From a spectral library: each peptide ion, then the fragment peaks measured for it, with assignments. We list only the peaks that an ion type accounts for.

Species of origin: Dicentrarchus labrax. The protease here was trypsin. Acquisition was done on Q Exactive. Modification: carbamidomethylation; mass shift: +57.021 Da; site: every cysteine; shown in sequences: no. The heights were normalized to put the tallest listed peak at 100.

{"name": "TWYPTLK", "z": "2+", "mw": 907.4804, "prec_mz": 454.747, "mzs": [70.066,74.061,84.081,86.097,129.102,130.086,136.076,147.113,159.092,171.112,181.097,199.107,233.129,260.139,260.197,261.124,270.123,288.134,294.181,312.192,343.234,344.159,361.244,362.171,440.286,458.297,603.349,621.360], "intensities": [21,54,15,72,22,11,21,21,22,4,9,9,8,100,19,9,4,48,10,8,6,9,10,11,11,52,12,43], "ion": ["imm P","a1","imm K-NH3","imm L/I","y1-H2O","y1-NH3","imm Y","y1","imm W","internal-PT-CO","internal-PT-H2O","internal-PT","internal-YP-CO","a2","y2","internal-YP","b2-H2O","b2","internal-PTL-H2O","internal-PTL","y3-H2O","internal-YPT-H2O","y3","internal-YPT","y4-H2O","y4","y5-H2O","y5"]}
Certainty: confident

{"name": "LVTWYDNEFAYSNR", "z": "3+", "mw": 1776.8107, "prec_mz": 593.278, "mzs": [136.076,158.092,159.092,175.119,185.165,191.118,201.124,202.082,207.113,213.160,219.113,226.082,230.078,235.108,244.093,251.102,260.139,272.135,288.134,289.162,296.197,314.207,359.120,359.167,376.194,393.140,451.197,465.178,482.276,521.247,522.183,522.231,539.257,566.225,610.294,757.362,886.404,1000.449,1004.440,1021.464,1115.473,1261.521,1278.541], "intensities": [46,6,16,20,43,7,3,4,9,19,4,4,5,3,7,3,19,8,21,6,5,8,4,7,42,4,4,3,5,4,5,6,91,5,100,40,5,5,3,8,6,3,9], "ion": ["imm Y","y1-NH3","imm W","y1","a2","internal-FA-CO","internal-VT","internal-SN","internal-AY-CO","b2","internal-FA","internal-NE-H2O","internal-DN","internal-AY","internal-NE","internal-YS","internal-TW-CO","y2-NH3","internal-TW","y2","b3-H2O","b3","internal-DNE","y3-NH3","y3","internal-YDN","internal-TWY","internal-WYD","b4-H2O","y4-H2O","internal-YDNE","y4-NH3","y4","internal-TWYD","y5","y6","y7","y8","b8-NH3","b8","y9","y10-NH3","y10"]}
Certainty: confident

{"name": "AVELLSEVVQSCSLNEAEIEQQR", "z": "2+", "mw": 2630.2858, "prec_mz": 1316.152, "mzs": [229.118,298.140,300.155,303.178,314.207,316.151,338.208,342.202,356.218,385.244,413.240,431.236,455.287,526.324,560.279,595.345,613.356,673.361,724.387,742.398,802.405,823.455,841.465,873.442,940.532,1002.479,1116.528,1155.631,1229.616,1476.675,1546.684,1563.704,1673.756,1674.747,1691.767,1790.835,1889.908,2018.953,2105.979], "intensities": [8,8,55,23,7,16,7,13,7,10,49,50,7,31,66,7,14,55,40,41,21,19,50,50,14,16,55,7,11,60,10,100,17,31,56,73,29,8,22], "ion": ["internal-VE","internal-SEV-H2O","b3","y2","internal-LLS","internal-SEV","internal-ELL-H2O","internal-VEL","internal-ELL","a4","b4","y3","internal-VELL","b5","y4","b6-H2O","b6","y5","b7-H2O","b7","y6","b8-H2O","b8","y7","b9","y8","y9","b11","y10","y12","y13-NH3","y13","y14-H2O","y14-NH3","y14","y15","y16","y17","y18"]}
Certainty: confident

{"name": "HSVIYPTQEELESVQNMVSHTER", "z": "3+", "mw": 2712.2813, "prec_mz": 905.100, "mzs": [187.108,207.087,213.160,225.098,228.134,258.109,324.167,327.167,405.210,409.256,437.251,542.266,572.318,582.305,585.251,600.313,629.299,728.368,859.408,926.471,973.454,1057.492,1084.488,1101.510,1184.566,1197.065,1287.615,1416.651,1495.706,1658.771], "intensities": [20,18,29,69,23,17,47,18,33,20,66,17,17,24,30,100,88,42,33,24,57,18,99,74,29,22,77,47,18,24], "ion": ["internal-SV","b2-H2O","internal-VI","b2","internal-VQ","internal-QE","b3","internal-PTQ","y3","a4","b4","y4","a5","b5-H2O","internal-PTQEE","b5","y5","y6","y7","b8","y8","y18++","y9-NH3","y9","b10","b21-NH3++","y11","y12","b13-H2O","y14"]}
Certainty: confident

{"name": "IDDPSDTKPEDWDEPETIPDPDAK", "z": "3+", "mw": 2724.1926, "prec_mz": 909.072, "mzs": [199.108,201.123,213.087,218.150,227.103,229.118,230.150,282.108,284.124,300.119,302.113,310.139,328.150,333.176,342.129,344.145,401.166,412.219,415.146,423.223,425.166,430.229,441.234,496.203,529.262,532.767,541.772,545.257,624.297,642.309,643.231,653.313,744.304,755.398,772.277,856.440,967.479,985.490,1082.536,1193.569,1211.579,1213.515,1326.602,1514.625,1625.655,1643.669,1853.802], "intensities": [9,7,13,28,18,11,3,4,11,10,4,21,17,3,7,15,7,6,4,8,8,98,8,7,11,3,9,3,4,100,6,7,6,10,8,21,3,9,35,3,5,5,3,5,3,11,4], "ion": ["internal-PE-CO","a2","internal-DP","y2","internal-PE","b2","internal-TK","internal-DPS-H2O","internal-PDA","internal-DPS","internal-DW","internal-PDP","internal-PET","y3","internal-PED","b3","internal-PSDT","y4-H2O","internal-DDPS","internal-IPDP","internal-PDPD","y4","internal-PETI","internal-PDPDA","internal-PSDTK","y10-H2O++","y10++","y5","y6-H2O","y6","internal-PEDWD","internal-PETIPD","b7","y7","internal-PEDWDE","y8","y9-H2O","y9","y10","y11-H2O","y11","b11","y12","b13","b14-H2O","b14","y16"]}
Certainty: confident

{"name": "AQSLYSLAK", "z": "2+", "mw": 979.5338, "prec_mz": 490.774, "mzs": [84.045,84.081,86.097,101.072,129.102,130.087,136.076,147.113,172.108,183.077,200.103,200.139,201.124,218.150,251.102,254.150,269.124,270.108,272.160,287.135,331.234,346.176,364.186,418.266,446.250,451.219,581.330,694.413,781.445], "intensities": [4,6,100,2,9,5,15,11,3,24,20,2,6,9,3,2,4,1,2,4,4,4,5,10,2,2,9,4,12], "ion": ["imm Q-NH3","imm K-NH3","imm L/I","imm Q","y1-H2O","y1-NH3","imm Y","y1","a2","b2-NH3","b2","y2-H2O","y2-NH3","y2","internal-YS","internal-SLA-H2O","b3-H2O","b3-NH3","internal-SLA","b3","y3","internal-SLY-H2O","internal-SLY","y4","y8-H2O++","internal-SLYS","y5","y6","y7"]}
Certainty: confident